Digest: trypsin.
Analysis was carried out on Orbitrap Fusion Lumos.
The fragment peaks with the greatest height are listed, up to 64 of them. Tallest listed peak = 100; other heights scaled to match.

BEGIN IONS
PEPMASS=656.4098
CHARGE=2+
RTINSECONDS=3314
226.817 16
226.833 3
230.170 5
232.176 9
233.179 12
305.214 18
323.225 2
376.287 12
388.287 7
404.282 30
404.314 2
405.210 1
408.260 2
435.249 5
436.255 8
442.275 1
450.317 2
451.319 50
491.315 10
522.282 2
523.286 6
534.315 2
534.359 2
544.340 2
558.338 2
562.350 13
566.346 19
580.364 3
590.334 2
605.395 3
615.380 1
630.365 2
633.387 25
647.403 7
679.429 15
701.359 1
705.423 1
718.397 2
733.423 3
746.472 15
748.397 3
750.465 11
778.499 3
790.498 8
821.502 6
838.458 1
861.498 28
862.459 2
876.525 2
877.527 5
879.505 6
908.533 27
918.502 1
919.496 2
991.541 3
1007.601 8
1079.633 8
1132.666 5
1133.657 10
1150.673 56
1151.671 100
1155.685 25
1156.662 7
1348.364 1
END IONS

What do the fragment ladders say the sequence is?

Precursor m/z = 656.4098, charge = 2+, neutral mass = 1310.805 Da.

y series read C-terminus first; origin at water plus a proton (19.018):
y1 451.319: +432.301 = K(+304.21)
y2 566.346: +115.027 = D
y3 679.429: +113.083 = L/I
y4 750.465: +71.036 = A
y5 821.502: +71.037 = A
y6 908.533: +87.031 = S
Delta mass, final y ion to intact peptide (MH+): 403.28 = V with the terminal +304.21

b series, N-terminal residue first, counted from a proton (1.007):
b1 404.282: +403.275 = V with the terminal +304.21
b2 491.315: +87.033 = S
b3 562.350: +71.035 = A
b4 633.387: +71.037 = A
b5 746.472: +113.085 = L/I
b6 861.498: +115.026 = D
Step from the final b ion to the whole peptide (MH+ - H2O): 432.30 = K(+304.21)

(tmtpro)-VSAALDK(tmtpro) is the matched peptide, and its calculated mass is 1310.805 Da. The ladders do not distinguish L from I.

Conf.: 99%
Assigned peaks: [(305.214, "whole tag"), (376.287, "a1"), (404.282, "b1"), (451.319, "y1"), (491.315, "b2"), (534.359, "a3"), (544.340, "b3-H2O"), (562.350, "b3"), (566.346, "y2"), (605.395, "a4"), (615.380, "b4-H2O"), (633.387, "b4"), (647.403, "precursor-H2O++"), (679.429, "y3"), (746.472, "b5"), (750.465, "y4"), (821.502, "y5"), (861.498, "b6"), (908.533, "y6")]